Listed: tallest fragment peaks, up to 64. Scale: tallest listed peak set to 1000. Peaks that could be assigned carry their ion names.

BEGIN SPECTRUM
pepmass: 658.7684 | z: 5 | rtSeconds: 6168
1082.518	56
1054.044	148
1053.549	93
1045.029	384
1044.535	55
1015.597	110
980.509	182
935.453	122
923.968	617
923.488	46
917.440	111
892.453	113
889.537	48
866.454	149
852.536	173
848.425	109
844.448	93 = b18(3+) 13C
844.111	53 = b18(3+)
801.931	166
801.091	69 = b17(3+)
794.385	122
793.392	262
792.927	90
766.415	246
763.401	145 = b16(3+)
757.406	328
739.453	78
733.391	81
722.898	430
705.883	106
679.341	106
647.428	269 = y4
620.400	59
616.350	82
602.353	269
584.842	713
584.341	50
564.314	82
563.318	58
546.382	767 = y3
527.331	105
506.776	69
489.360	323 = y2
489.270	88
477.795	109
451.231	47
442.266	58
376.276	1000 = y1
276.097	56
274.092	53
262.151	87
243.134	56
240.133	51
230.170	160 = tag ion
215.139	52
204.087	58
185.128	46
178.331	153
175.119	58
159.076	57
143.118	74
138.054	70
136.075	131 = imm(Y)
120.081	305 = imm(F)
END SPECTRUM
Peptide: [TMT6plex]-KFGYVDFESAEDLEK[TMT6plex]ALELTGLK[TMT6plex] (low); else K[TMT6plex]FGYVDFESAEDLEK[TMT6plex]ALELTGLK[TMT6plex] (very low)
These differ only in where the modification sits.
Measured neutral mass: 3288.806 Da

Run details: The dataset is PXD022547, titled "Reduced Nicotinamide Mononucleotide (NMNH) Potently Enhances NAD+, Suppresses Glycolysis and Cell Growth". This one is from Homo sapiens. Sample conditions: material: cultured cells. Enzyme used for proteolysis: trypsin. The measurements used Orbitrap Fusion Lumos as the mass spectrometer and HCD for fragmentation.